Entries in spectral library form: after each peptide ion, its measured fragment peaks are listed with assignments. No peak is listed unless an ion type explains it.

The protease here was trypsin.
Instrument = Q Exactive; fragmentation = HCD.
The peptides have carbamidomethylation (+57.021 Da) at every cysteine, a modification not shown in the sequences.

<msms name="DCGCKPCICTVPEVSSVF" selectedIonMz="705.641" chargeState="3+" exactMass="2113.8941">
<mz_array>248.069 265.154 276.065 280.166 298.176 326.171 333.086 371.175 413.203 439.651 465.123 493.117 496.190 499.268 531.205 617.728 621.212 626.736 731.321 878.296 963.388 991.377 1151.413 1234.444 1252.460 1323.532 1333.513 1351.527</mz_array>
<intensity_array>188 240 631 193 210 1000 151 418 170 170 141 423 245 177 321 314 238 154 203 450 164 586 136 284 223 178 155 640</intensity_array>
<label>"a2" "y2" "b2" "internal TVP-H2O" "internal TVP" "internal VPE" "b3" "internal PCI" "internal PEVS" "b7^2" "a4" "b4" "b8^2" "internal KPCI" "internal PCIC" "b10-H2O^2" "b5" "b10^2" "internal PCICTV" "b7" "a8" "b8" "b9" "b10-H2O" "b10" "a11" "b11-H2O" "b11"</label>
</msms>
Confidence: secure, 99%

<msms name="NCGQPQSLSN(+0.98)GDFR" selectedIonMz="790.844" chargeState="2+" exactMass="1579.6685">
<mz_array>201.123 226.119 247.086 258.055 275.081 295.142 305.159 313.151 315.077 322.188 332.103 346.119 460.164 494.237 561.263 591.249 592.242 609.269 696.294 809.380 896.415 1007.451 1024.479 1103.517 1104.504 1121.522 1306.610</mz_array>
<intensity_array>76 91 73 108 520 35 48 63 137 1000 205 87 52 430 46 64 45 113 193 81 234 62 48 82 51 777 73</intensity_array>
<label>"internal SL" "internal QP" "a2" "b2-NH3" "b2" "internal PQS-H2O" "y2-NH3" "internal PQS" "b3-NH3" "y2" "b3" "internal CGQ" "b4" "y4" "y10^2" "y5-H2O" "y5-NH3" "y5" "y6" "y7" "y8" "y9-NH3" "y9" "y10-H2O" "y10-NH3" "y10" "y12"</label>
</msms>
Confidence: secure, 99%

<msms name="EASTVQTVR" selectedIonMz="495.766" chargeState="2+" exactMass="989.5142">
<mz_array>183.077 201.087 270.109 288.120 358.210 375.236 485.288 486.272 503.297 703.414 772.441 773.420 790.445 861.482</mz_array>
<intensity_array>238 165 257 64 118 369 80 145 401 311 58 65 1000 111</intensity_array>
<label>"b2-H2O" "b2" "b3-H2O" "b3" "y3-NH3" "y3" "y4-H2O" "y4-NH3" "y4" "y6" "y7-H2O" "y7-NH3" "y7" "y8"</label>
</msms>
Confidence: secure, 99%